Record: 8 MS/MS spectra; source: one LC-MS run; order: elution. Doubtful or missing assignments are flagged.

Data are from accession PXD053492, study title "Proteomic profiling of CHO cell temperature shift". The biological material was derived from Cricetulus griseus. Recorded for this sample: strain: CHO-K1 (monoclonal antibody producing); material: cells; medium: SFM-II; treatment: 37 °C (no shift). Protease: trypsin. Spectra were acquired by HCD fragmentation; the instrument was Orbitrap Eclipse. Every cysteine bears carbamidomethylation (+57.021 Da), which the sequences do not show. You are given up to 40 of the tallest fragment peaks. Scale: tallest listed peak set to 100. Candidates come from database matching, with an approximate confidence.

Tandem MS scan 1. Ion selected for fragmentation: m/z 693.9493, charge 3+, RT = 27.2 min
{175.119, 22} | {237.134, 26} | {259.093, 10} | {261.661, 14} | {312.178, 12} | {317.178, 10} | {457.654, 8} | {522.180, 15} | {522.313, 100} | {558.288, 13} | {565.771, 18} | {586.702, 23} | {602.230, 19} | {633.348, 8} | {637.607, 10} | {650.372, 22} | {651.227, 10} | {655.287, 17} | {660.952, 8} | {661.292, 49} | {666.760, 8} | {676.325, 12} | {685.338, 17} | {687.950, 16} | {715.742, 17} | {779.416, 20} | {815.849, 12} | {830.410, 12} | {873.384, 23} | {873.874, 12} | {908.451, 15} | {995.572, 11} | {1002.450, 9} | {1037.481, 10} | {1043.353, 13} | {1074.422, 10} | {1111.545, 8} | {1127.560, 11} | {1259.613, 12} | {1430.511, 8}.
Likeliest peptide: VHDHS(+79.97)EEEEEEQPLHR
Conf.: good, 95%
Formula: C82H123N26O36P; Observed mass: 2078.826 Da
Interpreted peaks:
{175.119, 22} (y1) | {237.134, 26} (b2) | {259.093, 10} (internal-EE) | {261.661, 14} (y4 2+) | {312.178, 12} (y2) | {317.178, 10} (y5-NH3 2+) | {457.654, 8} (b7 2+) | {522.180, 15} (b8 2+) | {522.313, 100} (y4) | {558.288, 13} (unknown) | {565.771, 18} (unknown) | {586.702, 23} (b9 2+) | {602.230, 19} (b10-H3PO4 2+) | {633.348, 8} (y5-NH3) | {637.607, 10} (unknown) | {650.372, 22} (y5) | {651.227, 10} (b10 2+) | {655.287, 17} (unknown) | {660.952, 8} (unknown) | {661.292, 49} (precursor-H3PO4 3+) | {666.760, 8} (b11-H3PO4 2+) | {676.325, 12} (unknown) | {685.338, 17} (unknown) | {687.950, 16} (precursor-H2O 3+) | {715.742, 17} (b11 2+) | {779.416, 20} (y6) | {815.849, 12} (y13-H3PO4 2+) | {830.410, 12} (unknown) | {873.384, 23} (y14-H3PO4 2+) | {873.874, 12} (unknown) | {908.451, 15} (y7) | {995.572, 11} (unknown) | {1002.450, 9} (unknown) | {1037.481, 10} (unknown) | {1043.353, 13} (b8) | {1074.422, 10} (b9-H3PO4) | {1111.545, 8} (unknown) | {1127.560, 11} (unknown) | {1259.613, 12} (unknown) | {1430.511, 8} (unknown).

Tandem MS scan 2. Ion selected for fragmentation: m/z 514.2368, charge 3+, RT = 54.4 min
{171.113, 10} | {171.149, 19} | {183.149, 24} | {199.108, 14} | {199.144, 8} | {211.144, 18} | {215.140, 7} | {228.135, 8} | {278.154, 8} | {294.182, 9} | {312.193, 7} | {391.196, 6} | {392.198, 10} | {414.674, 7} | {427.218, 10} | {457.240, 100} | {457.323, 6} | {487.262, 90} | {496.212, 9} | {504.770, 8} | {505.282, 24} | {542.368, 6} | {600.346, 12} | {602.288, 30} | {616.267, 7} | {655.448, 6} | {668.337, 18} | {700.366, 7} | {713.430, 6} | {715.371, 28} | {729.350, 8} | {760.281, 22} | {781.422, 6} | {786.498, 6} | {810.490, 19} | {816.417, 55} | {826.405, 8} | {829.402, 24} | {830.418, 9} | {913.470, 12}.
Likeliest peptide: GDRDDSNLYINMK
Conf.: good, 85%
Other possibilities: another sequence or form, speculative, 15%
Formula: C63H101N19O24S; Observed mass: 1539.689 Da
Interpreted peaks:
{171.113, 10} (unknown) | {171.149, 19} (unknown) | {183.149, 24} (unknown) | {199.108, 14} (unknown) | {199.144, 8} (unknown) | {211.144, 18} (unknown) | {215.140, 7} (unknown) | {228.135, 8} (unknown) | {278.154, 8} (y2) | {294.182, 9} (unknown) | {312.193, 7} (unknown) | {391.196, 6} (unknown) | {392.198, 10} (y3) | {414.674, 7} (unknown) | {427.218, 10} (unknown) | {457.240, 100} (unknown) | {457.323, 6} (unknown) | {487.262, 90} (unknown) | {496.212, 9} (unknown) | {504.770, 8} (unknown) | {505.282, 24} (y4) | {542.368, 6} (unknown) | {600.346, 12} (unknown) | {602.288, 30} (unknown) | {616.267, 7} (unknown) | {655.448, 6} (unknown) | {668.337, 18} (y5) | {700.366, 7} (unknown) | {713.430, 6} (unknown) | {715.371, 28} (unknown) | {729.350, 8} (unknown) | {760.281, 22} (b7) | {781.422, 6} (y6) | {786.498, 6} (unknown) | {810.490, 19} (unknown) | {816.417, 55} (unknown) | {826.405, 8} (unknown) | {829.402, 24} (unknown) | {830.418, 9} (unknown) | {913.470, 12} (unknown).

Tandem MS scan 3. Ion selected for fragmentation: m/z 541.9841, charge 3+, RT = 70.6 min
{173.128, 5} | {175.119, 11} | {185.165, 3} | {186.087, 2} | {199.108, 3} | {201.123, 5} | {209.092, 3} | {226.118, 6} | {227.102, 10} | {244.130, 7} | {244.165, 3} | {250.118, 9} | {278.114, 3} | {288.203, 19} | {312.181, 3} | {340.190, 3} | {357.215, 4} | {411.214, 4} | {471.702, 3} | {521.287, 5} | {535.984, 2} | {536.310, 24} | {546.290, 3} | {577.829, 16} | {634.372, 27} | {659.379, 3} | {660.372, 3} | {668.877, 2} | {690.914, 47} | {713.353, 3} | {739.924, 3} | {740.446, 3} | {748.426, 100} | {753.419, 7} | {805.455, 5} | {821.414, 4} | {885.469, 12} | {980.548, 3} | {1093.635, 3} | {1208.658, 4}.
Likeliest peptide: KDILLRPELEELR
Conf.: firm, 99%
Formula: C72H126N20O22; Observed mass: 1622.930 Da
Interpreted peaks:
{173.128, 5} (unknown) | {175.119, 11} (y1) | {185.165, 3} (unknown) | {186.087, 2} (unknown) | {199.108, 3} (unknown) | {201.123, 5} (unknown) | {209.092, 3} (unknown) | {226.118, 6} (b2-H2O) | {227.102, 10} (b2-NH3) | {244.130, 7} (b2) | {244.165, 3} (unknown) | {250.118, 9} (unknown) | {278.114, 3} (unknown) | {288.203, 19} (y2) | {312.181, 3} (unknown) | {340.190, 3} (b3-NH3) | {357.215, 4} (b3) | {411.214, 4} (unknown) | {471.702, 3} (unknown) | {521.287, 5} (y8 2+) | {535.984, 2} (precursor-H2O 3+) | {536.310, 24} (precursor-NH3 3+) | {546.290, 3} (y4) | {577.829, 16} (y9 2+) | {634.372, 27} (y10 2+) | {659.379, 3} (y5) | {660.372, 3} (unknown) | {668.877, 2} (b11 2+) | {690.914, 47} (y11 2+) | {713.353, 3} (unknown) | {739.924, 3} (unknown) | {740.446, 3} (unknown) | {748.426, 100} (y12 2+) | {753.419, 7} (unknown) | {805.455, 5} (unknown) | {821.414, 4} (unknown) | {885.469, 12} (y7) | {980.548, 3} (unknown) | {1093.635, 3} (unknown) | {1208.658, 4} (unknown).

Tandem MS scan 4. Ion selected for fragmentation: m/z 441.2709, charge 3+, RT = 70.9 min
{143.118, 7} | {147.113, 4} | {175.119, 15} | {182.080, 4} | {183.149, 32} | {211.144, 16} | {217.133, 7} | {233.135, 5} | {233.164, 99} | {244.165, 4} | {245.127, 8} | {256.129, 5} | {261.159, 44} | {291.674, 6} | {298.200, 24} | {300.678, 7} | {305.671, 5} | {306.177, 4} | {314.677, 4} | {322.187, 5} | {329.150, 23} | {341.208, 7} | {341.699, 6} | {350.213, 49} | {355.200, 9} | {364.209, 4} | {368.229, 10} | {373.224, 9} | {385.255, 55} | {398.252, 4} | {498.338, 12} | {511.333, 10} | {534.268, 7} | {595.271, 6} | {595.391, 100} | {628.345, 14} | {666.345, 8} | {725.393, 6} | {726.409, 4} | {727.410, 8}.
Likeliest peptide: PFKPSAVPLPIR
Conf.: firm, 99%
Formula: C64H104N16O14; Observed mass: 1320.791 Da
Interpreted peaks:
{143.118, 7} (unknown) | {147.113, 4} (unknown) | {175.119, 15} (y1) | {182.080, 4} (unknown) | {183.149, 32} (internal-PL-CO) | {211.144, 16} (internal-PL) | {217.133, 7} (a2) | {233.135, 5} (unknown) | {233.164, 99} (unknown) | {244.165, 4} (unknown) | {245.127, 8} (b2) | {256.129, 5} (internal-PSA) | {261.159, 44} (unknown) | {291.674, 6} (unknown) | {298.200, 24} (y5 2+) | {300.678, 7} (unknown) | {305.671, 5} (b6-H2O 2+) | {306.177, 4} (unknown) | {314.677, 4} (b6 2+) | {322.187, 5} (unknown) | {329.150, 23} (unknown) | {341.208, 7} (unknown) | {341.699, 6} (unknown) | {350.213, 49} (unknown) | {355.200, 9} (b7-H2O 2+) | {364.209, 4} (b7 2+) | {368.229, 10} (y3-NH3) | {373.224, 9} (b3) | {385.255, 55} (y3) | {398.252, 4} (unknown) | {498.338, 12} (y4) | {511.333, 10} (unknown) | {534.268, 7} (unknown) | {595.271, 6} (unknown) | {595.391, 100} (y5) | {628.345, 14} (b6) | {666.345, 8} (unknown) | {725.393, 6} (unknown) | {726.409, 4} (unknown) | {727.410, 8} (b7).

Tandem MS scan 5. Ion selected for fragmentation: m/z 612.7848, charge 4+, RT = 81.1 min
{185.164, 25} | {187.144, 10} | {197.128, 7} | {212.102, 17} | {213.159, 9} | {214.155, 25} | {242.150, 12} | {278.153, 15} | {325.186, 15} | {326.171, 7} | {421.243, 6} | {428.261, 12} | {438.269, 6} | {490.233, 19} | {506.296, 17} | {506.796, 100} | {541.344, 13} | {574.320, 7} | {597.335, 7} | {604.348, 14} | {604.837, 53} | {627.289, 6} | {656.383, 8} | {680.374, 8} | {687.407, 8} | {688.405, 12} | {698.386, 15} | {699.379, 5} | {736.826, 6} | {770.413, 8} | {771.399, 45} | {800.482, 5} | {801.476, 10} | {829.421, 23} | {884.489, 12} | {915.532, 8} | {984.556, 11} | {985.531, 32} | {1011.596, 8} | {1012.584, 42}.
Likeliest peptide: TLRPETMFGQTNCWVHPDMK
Conf.: good, 90%
Formula: C106H162N30O31S3; Observed mass: 2447.110 Da
Interpreted peaks:
{185.164, 25} (unknown) | {187.144, 10} (a2) | {197.128, 7} (b2-H2O) | {212.102, 17} (unknown) | {213.159, 9} (unknown) | {214.155, 25} (unknown) | {242.150, 12} (unknown) | {278.153, 15} (y2) | {325.186, 15} (unknown) | {326.171, 7} (unknown) | {421.243, 6} (unknown) | {428.261, 12} (unknown) | {438.269, 6} (unknown) | {490.233, 19} (y4) | {506.296, 17} (unknown) | {506.796, 100} (unknown) | {541.344, 13} (unknown) | {574.320, 7} (unknown) | {597.335, 7} (b5) | {604.348, 14} (unknown) | {604.837, 53} (unknown) | {627.289, 6} (y5) | {656.383, 8} (unknown) | {680.374, 8} (b6-H2O) | {687.407, 8} (unknown) | {688.405, 12} (unknown) | {698.386, 15} (b6) | {699.379, 5} (unknown) | {736.826, 6} (y12 2+) | {770.413, 8} (unknown) | {771.399, 45} (unknown) | {800.482, 5} (unknown) | {801.476, 10} (unknown) | {829.421, 23} (b7) | {884.489, 12} (unknown) | {915.532, 8} (unknown) | {984.556, 11} (unknown) | {985.531, 32} (unknown) | {1011.596, 8} (unknown) | {1012.584, 42} (unknown).

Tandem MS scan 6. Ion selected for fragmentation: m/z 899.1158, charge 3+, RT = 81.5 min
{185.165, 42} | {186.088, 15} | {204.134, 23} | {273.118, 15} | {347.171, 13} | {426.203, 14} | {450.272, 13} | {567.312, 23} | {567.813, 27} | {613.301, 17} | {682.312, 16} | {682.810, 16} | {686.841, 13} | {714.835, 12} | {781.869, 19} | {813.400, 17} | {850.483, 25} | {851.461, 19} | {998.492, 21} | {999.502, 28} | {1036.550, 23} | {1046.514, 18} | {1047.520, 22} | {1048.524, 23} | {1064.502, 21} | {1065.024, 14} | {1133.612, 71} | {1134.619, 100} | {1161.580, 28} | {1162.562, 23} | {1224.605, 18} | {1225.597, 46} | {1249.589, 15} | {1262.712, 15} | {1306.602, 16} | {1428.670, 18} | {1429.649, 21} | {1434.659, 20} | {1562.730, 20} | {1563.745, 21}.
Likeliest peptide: KYGGPPPDSVYSGQ(+0.98)QPSVGTEIFVGK
Conf.: tentative, 40%
Other possibilities: KYGGPPPDSVYSGQQPSVGTEIFVGK at M+1, speculative, 5%; another sequence or form, tentative, 55%
The 1 Da shift has two readings: isotope or deamidation.
Observed mass: 2694.326 Da
Interpreted peaks under the best match:
{185.165, 42} (unknown) | {186.088, 15} (unknown) | {204.134, 23} (y2) | {273.118, 15} (unknown) | {347.171, 13} (unknown) | {426.203, 14} (unknown) | {450.272, 13} (y4) | {567.312, 23} (y11 2+) | {567.813, 27} (y11 2+ 13C) | {613.301, 17} (unknown) | {682.312, 16} (unknown) | {682.810, 16} (unknown) | {686.841, 13} (unknown) | {714.835, 12} (unknown) | {781.869, 19} (b15 2+) | {813.400, 17} (unknown) | {850.483, 25} (y8) | {851.461, 19} (unknown) | {998.492, 21} (b10) | {999.502, 28} (unknown) | {1036.550, 23} (y10) | {1046.514, 18} (unknown) | {1047.520, 22} (unknown) | {1048.524, 23} (y20 2+) | {1064.502, 21} (unknown) | {1065.024, 14} (unknown) | {1133.612, 71} (y11) | {1134.619, 100} (y11 13C) | {1161.580, 28} (b11) | {1162.562, 23} (unknown) | {1224.605, 18} (unknown) | {1225.597, 46} (unknown) | {1249.589, 15} (unknown) | {1262.712, 15} (unknown) | {1306.602, 16} (unknown) | {1428.670, 18} (unknown) | {1429.649, 21} (unknown) | {1434.659, 20} (b14) | {1562.730, 20} (b15) | {1563.745, 21} (b15 13C).

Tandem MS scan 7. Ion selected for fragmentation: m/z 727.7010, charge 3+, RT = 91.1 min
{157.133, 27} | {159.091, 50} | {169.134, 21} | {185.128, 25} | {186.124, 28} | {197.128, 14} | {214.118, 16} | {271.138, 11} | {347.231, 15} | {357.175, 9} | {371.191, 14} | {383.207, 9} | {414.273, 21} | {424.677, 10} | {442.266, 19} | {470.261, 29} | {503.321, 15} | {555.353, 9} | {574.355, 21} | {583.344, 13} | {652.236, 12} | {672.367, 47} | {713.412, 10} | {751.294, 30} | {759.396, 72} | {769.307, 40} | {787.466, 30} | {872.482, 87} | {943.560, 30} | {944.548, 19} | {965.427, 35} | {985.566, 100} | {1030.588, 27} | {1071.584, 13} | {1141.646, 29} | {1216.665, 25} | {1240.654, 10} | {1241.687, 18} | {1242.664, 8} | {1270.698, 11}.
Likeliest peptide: GEHGDSSVPVWSGVNVAGVSLK
Conf.: good, 90%
Formula: C95H149N27O32; Observed mass: 2180.081 Da
Interpreted peaks:
{157.133, 27} (unknown) | {159.091, 50} (imm(W)) | {169.134, 21} (unknown) | {185.128, 25} (unknown) | {186.124, 28} (unknown) | {197.128, 14} (unknown) | {214.118, 16} (unknown) | {271.138, 11} (internal-GVN) | {347.231, 15} (y3) | {357.175, 9} (unknown) | {371.191, 14} (internal-SSVP) | {383.207, 9} (internal-PVW) | {414.273, 21} (unknown) | {424.677, 10} (b9-H2O 2+) | {442.266, 19} (unknown) | {470.261, 29} (unknown) | {503.321, 15} (y5) | {555.353, 9} (unknown) | {574.355, 21} (y6) | {583.344, 13} (unknown) | {652.236, 12} (b7-H2O) | {672.367, 47} (unknown) | {713.412, 10} (unknown) | {751.294, 30} (b8-H2O) | {759.396, 72} (unknown) | {769.307, 40} (b8) | {787.466, 30} (y8) | {872.482, 87} (unknown) | {943.560, 30} (y10) | {944.548, 19} (unknown) | {965.427, 35} (b10) | {985.566, 100} (unknown) | {1030.588, 27} (y11) | {1071.584, 13} (unknown) | {1141.646, 29} (unknown) | {1216.665, 25} (y12) | {1240.654, 10} (unknown) | {1241.687, 18} (unknown) | {1242.664, 8} (unknown) | {1270.698, 11} (unknown).

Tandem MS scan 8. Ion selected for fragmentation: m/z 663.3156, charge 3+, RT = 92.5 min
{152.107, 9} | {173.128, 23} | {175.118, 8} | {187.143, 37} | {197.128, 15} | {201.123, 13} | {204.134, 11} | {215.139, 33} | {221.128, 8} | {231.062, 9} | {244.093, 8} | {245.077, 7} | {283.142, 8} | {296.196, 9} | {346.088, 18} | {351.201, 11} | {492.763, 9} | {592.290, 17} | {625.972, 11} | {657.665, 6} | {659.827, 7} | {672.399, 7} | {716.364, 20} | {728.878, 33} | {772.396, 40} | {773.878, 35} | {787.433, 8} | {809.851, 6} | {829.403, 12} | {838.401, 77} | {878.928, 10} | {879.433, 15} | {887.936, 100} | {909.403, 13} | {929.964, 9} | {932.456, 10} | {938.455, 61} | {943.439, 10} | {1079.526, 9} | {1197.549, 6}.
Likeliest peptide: DDDVSPFLDGLEERPQR
Conf.: good, 90%
Formula: C84H130N24O32; Observed mass: 1986.925 Da
Interpreted peaks:
{152.107, 9} (unknown) | {173.128, 23} (unknown) | {175.118, 8} (y1) | {187.143, 37} (unknown) | {197.128, 15} (unknown) | {201.123, 13} (unknown) | {204.134, 11} (unknown) | {215.139, 33} (unknown) | {221.128, 8} (unknown) | {231.062, 9} (b2) | {244.093, 8} (unknown) | {245.077, 7} (unknown) | {283.142, 8} (unknown) | {296.196, 9} (unknown) | {346.088, 18} (b3) | {351.201, 11} (unknown) | {492.763, 9} (y8 2+) | {592.290, 17} (unknown) | {625.972, 11} (unknown) | {657.665, 6} (unknown) | {659.827, 7} (unknown) | {672.399, 7} (unknown) | {716.364, 20} (unknown) | {728.878, 33} (y12 2+) | {772.396, 40} (y13 2+) | {773.878, 35} (unknown) | {787.433, 8} (unknown) | {809.851, 6} (unknown) | {829.403, 12} (unknown) | {838.401, 77} (unknown) | {878.928, 10} (unknown) | {879.433, 15} (y15 2+) | {887.936, 100} (unknown) | {909.403, 13} (unknown) | {929.964, 9} (unknown) | {932.456, 10} (unknown) | {938.455, 61} (unknown) | {943.439, 10} (unknown) | {1079.526, 9} (unknown) | {1197.549, 6} (unknown).